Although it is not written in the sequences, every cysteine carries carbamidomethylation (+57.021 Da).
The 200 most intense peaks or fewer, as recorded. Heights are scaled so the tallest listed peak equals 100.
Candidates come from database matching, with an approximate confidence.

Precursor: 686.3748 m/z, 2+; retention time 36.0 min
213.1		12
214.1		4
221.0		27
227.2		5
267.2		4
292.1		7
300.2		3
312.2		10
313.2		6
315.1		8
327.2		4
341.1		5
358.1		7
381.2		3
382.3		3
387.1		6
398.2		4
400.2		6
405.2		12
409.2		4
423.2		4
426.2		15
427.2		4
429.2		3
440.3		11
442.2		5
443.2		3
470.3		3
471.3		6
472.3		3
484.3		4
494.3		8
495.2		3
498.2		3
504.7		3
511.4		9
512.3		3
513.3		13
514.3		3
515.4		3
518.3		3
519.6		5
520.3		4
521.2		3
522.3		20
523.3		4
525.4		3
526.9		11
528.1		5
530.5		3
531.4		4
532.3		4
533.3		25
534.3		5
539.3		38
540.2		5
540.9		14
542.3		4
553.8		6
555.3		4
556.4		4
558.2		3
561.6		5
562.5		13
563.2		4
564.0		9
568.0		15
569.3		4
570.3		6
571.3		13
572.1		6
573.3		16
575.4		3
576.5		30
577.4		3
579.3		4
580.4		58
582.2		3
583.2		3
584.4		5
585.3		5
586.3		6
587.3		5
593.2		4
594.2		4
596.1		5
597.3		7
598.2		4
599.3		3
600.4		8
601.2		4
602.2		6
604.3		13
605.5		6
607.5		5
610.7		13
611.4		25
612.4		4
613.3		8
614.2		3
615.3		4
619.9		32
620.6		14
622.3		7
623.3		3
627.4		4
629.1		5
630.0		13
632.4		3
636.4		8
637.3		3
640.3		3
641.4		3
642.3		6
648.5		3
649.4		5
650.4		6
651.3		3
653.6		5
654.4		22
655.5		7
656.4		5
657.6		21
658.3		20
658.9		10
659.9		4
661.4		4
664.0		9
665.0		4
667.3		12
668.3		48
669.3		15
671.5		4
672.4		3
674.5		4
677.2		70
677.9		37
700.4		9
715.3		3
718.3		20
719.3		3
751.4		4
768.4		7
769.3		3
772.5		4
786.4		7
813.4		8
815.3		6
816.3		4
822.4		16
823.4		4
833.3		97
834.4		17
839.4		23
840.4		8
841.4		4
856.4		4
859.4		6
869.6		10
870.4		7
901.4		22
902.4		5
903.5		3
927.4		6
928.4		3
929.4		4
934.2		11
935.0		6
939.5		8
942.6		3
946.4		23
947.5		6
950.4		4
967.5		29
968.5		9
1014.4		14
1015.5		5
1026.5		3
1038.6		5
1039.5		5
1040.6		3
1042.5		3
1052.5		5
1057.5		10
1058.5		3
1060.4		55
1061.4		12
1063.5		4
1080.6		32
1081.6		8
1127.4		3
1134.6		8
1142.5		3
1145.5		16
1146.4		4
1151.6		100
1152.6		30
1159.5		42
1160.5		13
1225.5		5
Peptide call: LVVNIDNAKLASD
Estimated confidence: high, 99%
Not ruled out: none in contention
Calculated mass: 1370.7405 Da; Mass error: -4.0 ppm; Cleavages seen: 12 of 12; Termini: one end was not made by the enzyme
Ion assignments: 213.1 [b2], 221.0 [y2], 292.1 [y3], 312.2 [b3], 387.1 [y4-H2O], 398.2 [a4], 405.2 [y4], 409.2 [b4-NH3], 426.2 [b4], 427.2 [b4 13C], 511.4 [a5], 522.3 [b5-NH3], 523.3 [b5-NH3 13C], 533.3 [y5], 534.3 [y5 13C], 539.3 [b5], 540.2 [b5 13C], 576.5 [b11++], 580.4 [y11++], 586.3 [y6-H2O], 604.3 [y6], 605.5 [y6 13C], 619.9 [b12++], 630.0 [y12++], 654.4 [b6], 655.5 [b6 13C], 677.2 [prec-H2O++], 718.3 [y7], 719.3 [y7 13C], 751.4 [b7-NH3], 768.4 [b7], 769.3 [b7 13C], 815.3 [y8-H2O], 822.4 [b8-NH3], 823.4 [b8-NH3 13C], 833.3 [y8], 834.4 [y8 13C], 839.4 [b8], 840.4 [b8 13C], 929.4 [y9-NH3], 946.4 [y9], 947.5 [y9 13C], 950.4 [b9-NH3], 967.5 [b9], 968.5 [b9 13C], 1042.5 [y10-H2O], 1060.4 [y10], 1061.4 [y10 13C], 1063.5 [b10-NH3], 1080.6 [b10], 1081.6 [b10 13C], 1134.6 [b11-NH3], 1142.5 [y11-NH3], 1151.6 [b11], 1152.6 [b11 13C], 1159.5 [y11], 1160.5 [y11 13C]

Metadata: Recorded with CID fragmentation (instrument: Orbitrap Fusion ETD). Fragments were measured at unit resolution, so match them within 0.5 m/z. Origin: chemical peptide synthesis.